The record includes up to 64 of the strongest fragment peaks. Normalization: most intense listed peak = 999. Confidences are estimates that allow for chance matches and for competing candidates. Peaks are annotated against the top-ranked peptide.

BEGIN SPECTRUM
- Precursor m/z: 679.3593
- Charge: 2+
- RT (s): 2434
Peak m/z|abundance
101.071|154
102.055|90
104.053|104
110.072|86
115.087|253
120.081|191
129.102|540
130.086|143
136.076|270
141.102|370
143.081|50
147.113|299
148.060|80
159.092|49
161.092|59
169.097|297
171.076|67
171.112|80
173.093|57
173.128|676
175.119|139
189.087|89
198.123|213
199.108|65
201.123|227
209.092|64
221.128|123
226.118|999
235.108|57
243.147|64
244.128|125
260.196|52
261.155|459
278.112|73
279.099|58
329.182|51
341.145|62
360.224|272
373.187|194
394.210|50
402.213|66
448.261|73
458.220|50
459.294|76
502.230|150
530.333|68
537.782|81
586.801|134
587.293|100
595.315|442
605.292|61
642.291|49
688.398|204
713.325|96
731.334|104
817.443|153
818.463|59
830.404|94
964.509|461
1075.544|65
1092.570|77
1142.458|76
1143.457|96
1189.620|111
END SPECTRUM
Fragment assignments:
147.113 y1
261.155 y2
360.224 y3
459.294 y4
530.333 y5
688.398 y7
817.443 y8
964.509 y9
1092.570 y10
1189.620 y11
595.315 y11++
169.097 b2
394.210 b4
129.102 y1-H2O
130.086 y1-NH3
243.147 y2-H2O
244.128 y2-NH3
1075.544 y10-NH3
537.782 y10-H2O++
586.801 y11-NH3++
141.102 a2
329.182 internal GTAV
373.187 internal PQF
502.230 internal PQFE
101.071 Q immonium
102.055 E immonium
120.081 F immonium
Candidate: PAPQFEGTAVVNK
Conf.: 99%
Modified residues: none; Molecular formula: C61H96N16O19; Calculated monoisotopic mass: 1356.7038 Da; Mass error: +0.2 ppm; Share of listed intensity explained: 52%; Bonds covered: 10 of 12; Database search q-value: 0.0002; Protein match: thioredoxin-dependent peroxiredoxin (Prx4, Q9V3Q4); Residues: 55-67; Neutral mass: 1356.704 Da; Order taken from the database: P1-A2, G7-T8

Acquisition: The sample under study is from Drosophila melanogaster. Digestion was done with trypsin. Note that the data were acquired on Q Exactive with HCD fragmentation.